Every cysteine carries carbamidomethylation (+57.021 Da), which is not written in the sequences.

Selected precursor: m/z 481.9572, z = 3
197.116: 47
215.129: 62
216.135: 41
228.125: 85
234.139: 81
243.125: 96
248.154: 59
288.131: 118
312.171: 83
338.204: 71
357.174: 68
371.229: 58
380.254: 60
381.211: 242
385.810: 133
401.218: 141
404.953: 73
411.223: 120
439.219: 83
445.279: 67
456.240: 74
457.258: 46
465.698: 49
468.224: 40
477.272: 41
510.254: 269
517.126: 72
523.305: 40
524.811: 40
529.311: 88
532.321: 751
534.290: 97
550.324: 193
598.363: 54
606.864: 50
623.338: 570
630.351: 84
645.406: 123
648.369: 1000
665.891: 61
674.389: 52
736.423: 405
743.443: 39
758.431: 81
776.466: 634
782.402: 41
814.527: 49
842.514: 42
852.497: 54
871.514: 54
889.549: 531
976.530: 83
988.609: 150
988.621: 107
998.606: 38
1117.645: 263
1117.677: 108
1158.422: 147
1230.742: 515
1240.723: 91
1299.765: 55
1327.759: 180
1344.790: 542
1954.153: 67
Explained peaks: 648.37 -> y5, 776.47 -> y6 +K, 889.55 -> y7 +I, 445.28 -> y7^2, 988.62 -> y8 +V, 1117.68 -> y9 +E, 1230.74 -> y10 +L, 1344.79 -> y11 +N, 456.24 -> b4, 534.29 -> y4-NH3, 630.35 -> y5-H2O, 550.32 -> y9-H2O^2, 606.86 -> y10-H2O^2, 1327.76 -> y11-NH3, 439.22 -> b4-NH3, 357.17 -> int(NLE), 401.22 -> int(PW[Trp->Kynurenin]I), 529.31 -> int(IKPW[Trp->Kynurenin])
Candidate sequences:
1. VNLEVIKPW[Trp->Kynurenin]ITK (prob. 0.85)
Molecular formula: C68H114N16O18
Monoisotopic mass: 1442.8497 Da
Explained intensity: 46%
Backbone bonds with an ion: 7 of 11
Order not fixed by the main ion series: P8-K12

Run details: Species: Mus musculus. Digest: trypsin. Recorded on timsTOF Pro 2. Processing: isotope clusters collapsed and converted to charge 1; other peaks left as measured.